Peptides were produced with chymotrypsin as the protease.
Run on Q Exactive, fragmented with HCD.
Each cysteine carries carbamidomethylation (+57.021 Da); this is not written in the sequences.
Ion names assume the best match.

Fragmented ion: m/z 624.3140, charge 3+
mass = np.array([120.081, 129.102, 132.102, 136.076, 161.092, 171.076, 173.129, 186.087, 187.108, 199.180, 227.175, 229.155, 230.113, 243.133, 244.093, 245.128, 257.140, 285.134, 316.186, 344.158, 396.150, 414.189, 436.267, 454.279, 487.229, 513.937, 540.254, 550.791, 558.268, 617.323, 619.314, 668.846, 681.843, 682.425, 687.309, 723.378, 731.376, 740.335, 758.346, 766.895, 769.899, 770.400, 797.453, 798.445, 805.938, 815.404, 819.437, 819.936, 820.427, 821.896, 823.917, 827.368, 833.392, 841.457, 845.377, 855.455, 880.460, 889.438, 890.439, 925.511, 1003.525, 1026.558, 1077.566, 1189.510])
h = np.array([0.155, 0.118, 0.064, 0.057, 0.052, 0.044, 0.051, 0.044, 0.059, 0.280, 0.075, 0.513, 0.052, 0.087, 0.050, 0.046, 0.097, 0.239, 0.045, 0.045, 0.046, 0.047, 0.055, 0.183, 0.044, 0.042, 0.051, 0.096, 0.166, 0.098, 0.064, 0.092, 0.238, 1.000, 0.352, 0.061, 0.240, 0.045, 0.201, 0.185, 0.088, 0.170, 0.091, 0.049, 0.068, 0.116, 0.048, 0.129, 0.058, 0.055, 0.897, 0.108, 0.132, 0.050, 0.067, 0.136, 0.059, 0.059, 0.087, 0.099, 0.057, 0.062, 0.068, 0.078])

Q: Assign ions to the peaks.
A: 132.102 = y1 +L, 229.155 = y2 +P, 316.186 = y3 +S, 682.425 = y6 +PRI, 797.453 = y7 +D, 925.511 = y8 +Q, 1026.558 = y9 +T, 285.134 = b2 +HF, 487.229 = b4 +TT, 558.268 = b5 +A, 687.309 = b6 +E, 344.158 = b6++, 758.346 = b7 +A, 845.377 = b8 +S, 1189.510 = b11 +TQD, 821.896 = b15++, 540.254 = b5-H2O, 740.335 = b7-H2O, 827.368 = b8-H2O, 414.189 = b8-H2O++, 257.140 = a2, 230.113 = int TQ, 244.093 = int QD, 454.279 = int PRIS, 120.081 = imm F

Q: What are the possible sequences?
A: HFTTAEASTQDPRISPL (prob. 0.99)